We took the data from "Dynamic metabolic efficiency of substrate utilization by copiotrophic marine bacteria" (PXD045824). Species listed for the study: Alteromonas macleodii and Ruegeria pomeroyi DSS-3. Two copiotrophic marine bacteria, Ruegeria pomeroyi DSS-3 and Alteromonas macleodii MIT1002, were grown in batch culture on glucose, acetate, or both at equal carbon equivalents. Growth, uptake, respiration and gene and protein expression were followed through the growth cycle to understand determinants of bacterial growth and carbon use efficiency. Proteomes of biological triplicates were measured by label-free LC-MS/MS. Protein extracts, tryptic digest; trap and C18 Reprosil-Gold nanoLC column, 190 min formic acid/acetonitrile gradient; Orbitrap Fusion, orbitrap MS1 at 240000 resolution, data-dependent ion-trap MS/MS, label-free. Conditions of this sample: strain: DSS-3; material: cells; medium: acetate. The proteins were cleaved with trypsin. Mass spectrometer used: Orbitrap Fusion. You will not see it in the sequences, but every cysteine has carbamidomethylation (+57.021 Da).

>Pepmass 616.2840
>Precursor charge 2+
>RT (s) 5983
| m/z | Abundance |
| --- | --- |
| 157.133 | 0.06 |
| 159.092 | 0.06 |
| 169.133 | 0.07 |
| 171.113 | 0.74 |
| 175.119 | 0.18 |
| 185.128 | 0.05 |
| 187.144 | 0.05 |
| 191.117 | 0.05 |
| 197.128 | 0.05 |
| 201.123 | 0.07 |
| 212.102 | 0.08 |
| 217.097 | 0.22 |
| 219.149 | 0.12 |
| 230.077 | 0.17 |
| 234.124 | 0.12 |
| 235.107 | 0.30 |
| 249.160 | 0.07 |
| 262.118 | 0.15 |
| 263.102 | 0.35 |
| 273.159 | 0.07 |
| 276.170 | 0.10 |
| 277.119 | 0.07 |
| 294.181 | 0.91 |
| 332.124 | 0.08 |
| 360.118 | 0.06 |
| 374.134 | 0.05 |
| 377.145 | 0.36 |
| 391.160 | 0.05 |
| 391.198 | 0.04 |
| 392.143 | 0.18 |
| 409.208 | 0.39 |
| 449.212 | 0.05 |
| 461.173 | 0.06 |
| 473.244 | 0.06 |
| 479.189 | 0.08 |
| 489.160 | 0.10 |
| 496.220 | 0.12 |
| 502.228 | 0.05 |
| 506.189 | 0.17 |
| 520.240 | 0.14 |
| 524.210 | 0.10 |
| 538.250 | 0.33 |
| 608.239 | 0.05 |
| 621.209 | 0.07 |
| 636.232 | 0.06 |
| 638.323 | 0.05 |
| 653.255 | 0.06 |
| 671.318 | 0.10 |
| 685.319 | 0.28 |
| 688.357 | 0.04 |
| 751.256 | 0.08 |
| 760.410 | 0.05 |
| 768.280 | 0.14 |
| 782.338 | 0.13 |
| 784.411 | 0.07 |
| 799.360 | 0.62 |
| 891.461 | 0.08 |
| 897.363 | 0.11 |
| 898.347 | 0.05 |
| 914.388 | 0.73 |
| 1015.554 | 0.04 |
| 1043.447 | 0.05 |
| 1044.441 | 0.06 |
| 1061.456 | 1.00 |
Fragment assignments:
y2: 294.181
y3: 409.208
y4: 538.250
y5: 685.319
y6: 799.360
y7: 914.388
y8: 1061.456
b2: 171.113
y2-H2O: 276.170
y3-H2O: 391.198
y4-H2O: 520.240
y6-NH3: 782.338
y7-NH3: 897.363
y8-H2O: 1043.447
internal DN: 230.077
internal NF-CO: 234.124
internal FD-CO: 235.107
internal NF: 262.118
internal FD: 263.102
internal FE: 277.119
internal FED-H2O: 374.134
internal FDN: 377.145
internal NFE: 391.160
internal FED: 392.143
internal DNFE: 506.189
internal FDNF: 524.210
y8-H2O M+1: 1044.441
Peptide call: AVFDNFEDFK
Estimated confidence: 99%
Molecular formula: C58H78N12O18; Precursor error: -1.8 ppm; Intensity explained: 73%; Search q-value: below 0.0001; Protein match: TRAP transporter solute receptor, TAXI family (SPO2187, Q5LRE3); Neutral mass: 1230.553 Da